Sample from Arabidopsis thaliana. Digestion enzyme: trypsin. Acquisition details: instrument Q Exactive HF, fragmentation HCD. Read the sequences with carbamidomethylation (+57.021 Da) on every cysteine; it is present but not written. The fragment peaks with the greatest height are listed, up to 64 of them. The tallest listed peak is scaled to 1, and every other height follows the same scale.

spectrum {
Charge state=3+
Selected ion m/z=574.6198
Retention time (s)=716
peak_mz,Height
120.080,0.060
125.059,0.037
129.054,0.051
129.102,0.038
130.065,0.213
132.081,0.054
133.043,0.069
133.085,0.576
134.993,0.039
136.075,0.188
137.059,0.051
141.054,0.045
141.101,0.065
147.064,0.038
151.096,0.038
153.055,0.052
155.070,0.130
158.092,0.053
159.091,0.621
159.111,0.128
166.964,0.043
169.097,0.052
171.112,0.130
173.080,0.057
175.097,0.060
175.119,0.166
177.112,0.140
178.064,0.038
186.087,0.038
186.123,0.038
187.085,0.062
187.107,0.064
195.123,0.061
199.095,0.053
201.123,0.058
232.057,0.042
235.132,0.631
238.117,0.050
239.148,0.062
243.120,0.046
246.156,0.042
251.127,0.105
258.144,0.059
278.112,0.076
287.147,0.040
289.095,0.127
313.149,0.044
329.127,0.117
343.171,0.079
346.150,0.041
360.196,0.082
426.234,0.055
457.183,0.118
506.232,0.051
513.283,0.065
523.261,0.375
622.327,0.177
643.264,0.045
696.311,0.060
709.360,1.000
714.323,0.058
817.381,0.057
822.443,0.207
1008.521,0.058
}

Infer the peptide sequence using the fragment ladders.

Since the precursor at m/z 574.6198 has charge 3+, its neutral mass is 1720.838 Da.

y series, C-terminal residue first, counted from water plus a proton (19.018):
y1 175.119: +156.101 = R
y2 246.156: +71.037 = A
y3 360.196: +114.040 = N
y4 523.261: +163.065 = Y
y5 622.327: +99.066 = V
y6 709.360: +87.033 = S
y7 822.443: +113.083 = L/I
y8 1008.521: +186.078 = W
Spacing between the final y ion and MH+: 713.32 = an unread stretch

b ladder, starting at 1.007 for a proton, read from the N-terminus:
b2 171.112: +170.105 = possibly A + V, or G + L/I
b3 258.144: +87.032 = S
b5 426.234: +168.090 = possibly A + P
b7 714.323: +288.089 = possibly C(+57.02) + Q

So far the sequence reads [170.105]S[168.090][288.089]WLSVYNAR, with masses in place of the unread parts. L is written for L/I.

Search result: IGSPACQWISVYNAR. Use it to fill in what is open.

Gap 170.105 -> IG (170.106)
Gap 168.090 -> PA (168.090)
Gap 288.089 -> C[Carbamidomethyl]Q (288.089)
The whole peptide comes to 1720.836 Da, against 1720.838 measured.

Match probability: 99%
Fragment annotation: imm C(cam) 133.043, imm Y 136.075, int. PA-CO 141.101, y(1)-NH3 158.092, imm W 159.091, int. SV-CO 159.111, int. PA 169.097, b(2) 171.112, y(1) 175.119, int. NA 186.087, int. SV 187.107, int. IS 201.123, y(2) 246.156, b(3) 258.144, int. YN 278.112, int. CQ 289.095, int. GSPA 313.149, int. PAC 329.127, y(3)-NH3 343.171, y(3) 360.196, b(5) 426.234, int. PACQ 457.183, y(4)-NH3 506.232, y(4) 523.261, y(5) 622.327, int. PACQW 643.264, b(7)-H2O 696.311, y(6) 709.360, b(7) 714.323, y(7) 822.443, y(8) 1008.521